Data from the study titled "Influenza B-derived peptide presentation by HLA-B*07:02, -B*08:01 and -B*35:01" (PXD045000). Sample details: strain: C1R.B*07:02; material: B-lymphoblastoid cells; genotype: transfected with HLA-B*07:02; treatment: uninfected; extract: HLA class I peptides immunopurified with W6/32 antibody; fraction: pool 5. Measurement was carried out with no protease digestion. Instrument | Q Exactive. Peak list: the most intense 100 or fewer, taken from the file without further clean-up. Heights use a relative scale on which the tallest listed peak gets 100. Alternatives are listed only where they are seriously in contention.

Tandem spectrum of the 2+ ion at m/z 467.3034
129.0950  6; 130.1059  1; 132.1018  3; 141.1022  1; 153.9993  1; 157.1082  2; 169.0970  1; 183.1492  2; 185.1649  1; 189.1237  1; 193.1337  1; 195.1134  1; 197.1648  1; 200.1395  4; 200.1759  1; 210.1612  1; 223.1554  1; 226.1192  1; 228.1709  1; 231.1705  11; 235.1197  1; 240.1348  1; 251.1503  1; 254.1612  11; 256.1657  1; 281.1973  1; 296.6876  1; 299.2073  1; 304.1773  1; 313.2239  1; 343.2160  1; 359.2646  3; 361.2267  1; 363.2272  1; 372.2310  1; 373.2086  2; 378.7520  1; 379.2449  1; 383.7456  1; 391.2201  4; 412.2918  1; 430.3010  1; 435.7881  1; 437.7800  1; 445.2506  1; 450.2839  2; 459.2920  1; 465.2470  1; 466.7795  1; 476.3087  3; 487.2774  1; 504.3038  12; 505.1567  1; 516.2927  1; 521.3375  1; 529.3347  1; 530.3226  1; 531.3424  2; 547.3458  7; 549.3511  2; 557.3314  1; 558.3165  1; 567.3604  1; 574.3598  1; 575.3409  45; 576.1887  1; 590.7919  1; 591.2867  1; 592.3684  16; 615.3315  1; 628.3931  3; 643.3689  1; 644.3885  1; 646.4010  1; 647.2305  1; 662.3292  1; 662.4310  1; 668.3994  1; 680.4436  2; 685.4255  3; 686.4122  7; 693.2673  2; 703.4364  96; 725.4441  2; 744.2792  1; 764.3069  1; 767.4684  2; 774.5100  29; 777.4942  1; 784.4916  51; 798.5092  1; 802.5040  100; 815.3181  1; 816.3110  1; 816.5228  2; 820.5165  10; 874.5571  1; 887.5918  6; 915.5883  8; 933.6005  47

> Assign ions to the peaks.
y1 132.10 | AK internal 200.14 | KV-CO internal 200.18 | HL-CO internal 223.16 | KV internal 228.17 | y2 231.17 | PH internal 235.12 | HL internal 251.15 | b2 254.16 | AKV internal 299.21 | LAK internal 313.22 | b6-H2O++ 343.22 | y3 359.26 | a3 363.23 | b3-H2O 373.21 | b3 391.22 | y4-H2O 412.29 | y4 430.30 | HLAK internal 450.28 | a4 476.31 | b4-NH3 487.28 | b4 504.30 | a5 547.35 | b5-H2O 557.33 | b5-NH3 558.32 | b5 575.34 | PHLAKV internal 646.40 | y6 680.44 | b6-H2O 685.43 | b6-NH3 686.41 | b6 703.44 | a7 774.51 | y7 777.49 | b7-H2O 784.49 | b7 802.50 | prec 933.60

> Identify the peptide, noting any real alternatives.
RPHLAKVL
Reliability: 99%

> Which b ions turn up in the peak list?
b2, b3, b4, b5, b6 and b7.

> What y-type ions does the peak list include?
y1, y2, y3, y4, y6 and y7.

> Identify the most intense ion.
m/z 802.5040 is due to b7, that is, the first 7 residues (RPHLAKV), charge 1+.